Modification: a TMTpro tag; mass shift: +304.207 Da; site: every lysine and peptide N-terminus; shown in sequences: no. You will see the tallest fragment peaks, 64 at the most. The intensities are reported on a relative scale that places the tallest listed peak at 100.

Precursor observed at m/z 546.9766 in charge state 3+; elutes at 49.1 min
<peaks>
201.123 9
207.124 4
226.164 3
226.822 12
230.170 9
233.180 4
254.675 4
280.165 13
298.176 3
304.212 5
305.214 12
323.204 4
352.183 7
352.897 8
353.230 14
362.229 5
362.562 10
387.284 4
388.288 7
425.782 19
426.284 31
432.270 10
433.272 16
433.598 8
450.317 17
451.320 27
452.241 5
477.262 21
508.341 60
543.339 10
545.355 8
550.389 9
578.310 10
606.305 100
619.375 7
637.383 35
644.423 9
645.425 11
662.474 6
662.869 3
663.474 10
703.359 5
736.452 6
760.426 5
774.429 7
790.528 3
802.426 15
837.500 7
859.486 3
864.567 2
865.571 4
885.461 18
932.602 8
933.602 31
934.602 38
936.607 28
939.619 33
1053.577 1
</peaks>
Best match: GDEPVTVEGK (very strong, 99%)
Elemental formula: C59[13C]14H121N13[15N]4O24
Theoretical neutral mass: 1637.9121 Da
Error: -2.5 ppm
Backbone bonds with an ion: 8 of 9
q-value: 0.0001
Measured neutral mass: 1637.908 Da
Peak identities: 451.32: y1, 226.16: y1(2+), 508.34: y2, 254.68: y2(2+), 637.38: y3, 736.45: y4, 837.50: y5, 477.26: b2, 606.31: b3, 703.36: b4, 802.43: b5, 619.38: y3-H2O, 885.46: b6-H2O, 578.31: a3, 774.43: a5, 201.12: VT internal, 280.17: PVT-H2O internal, 298.18: PVT internal, 305.21: intact tag

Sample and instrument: The protease used was trypsin. Spectra from Orbitrap Fusion Lumos.